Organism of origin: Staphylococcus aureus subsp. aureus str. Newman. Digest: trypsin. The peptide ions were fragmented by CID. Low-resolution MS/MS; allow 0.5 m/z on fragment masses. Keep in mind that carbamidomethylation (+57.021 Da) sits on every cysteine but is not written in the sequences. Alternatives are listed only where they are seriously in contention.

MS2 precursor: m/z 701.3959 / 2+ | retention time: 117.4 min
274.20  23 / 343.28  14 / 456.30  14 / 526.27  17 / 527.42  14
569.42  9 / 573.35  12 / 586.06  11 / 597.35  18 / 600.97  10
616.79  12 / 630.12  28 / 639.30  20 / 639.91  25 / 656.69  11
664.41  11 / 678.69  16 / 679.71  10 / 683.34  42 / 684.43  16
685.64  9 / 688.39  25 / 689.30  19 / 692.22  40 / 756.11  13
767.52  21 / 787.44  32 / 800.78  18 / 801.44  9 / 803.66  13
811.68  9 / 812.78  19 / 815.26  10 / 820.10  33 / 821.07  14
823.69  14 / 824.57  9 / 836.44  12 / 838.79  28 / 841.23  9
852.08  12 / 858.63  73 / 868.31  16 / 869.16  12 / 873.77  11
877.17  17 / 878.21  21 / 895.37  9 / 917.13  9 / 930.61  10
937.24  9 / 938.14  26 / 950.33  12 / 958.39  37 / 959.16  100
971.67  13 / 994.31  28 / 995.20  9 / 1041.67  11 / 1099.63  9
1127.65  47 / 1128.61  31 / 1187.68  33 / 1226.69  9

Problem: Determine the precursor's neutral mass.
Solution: In daltons, 1400.777, from (m/z − 1.00728) × 2.

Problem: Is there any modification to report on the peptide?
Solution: No modification to report.

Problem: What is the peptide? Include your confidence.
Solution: TIDTLAVDVLDVK
Confidence in the match: 0.99
Not ruled out: n/a

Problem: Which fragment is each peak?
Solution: 343.28 is y3-H2O | 456.30 is y4-H2O | 526.27 is b5-H2O | 573.35 is y5 | 597.35 is b6-H2O | 688.39 is y6 | 692.22 is precursor-H2O++ | 787.44 is y7 | 858.63 is y8 | 971.67 is y9 | 1041.67 is b10 | 1187.68 is y11

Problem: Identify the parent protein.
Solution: Peptidase M20 domain-containing protein 2 (NWMN_2037, A0A0H3KI11), residues 164 to 176.

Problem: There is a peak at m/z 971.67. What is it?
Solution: You are looking at y9 at m/z 971.67, which corresponds to the last 9 residues (LAVDVLDVK), charge 1+.

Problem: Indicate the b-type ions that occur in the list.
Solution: b10.

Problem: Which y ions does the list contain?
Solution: y5, y6, y7, y8, y9 and y11.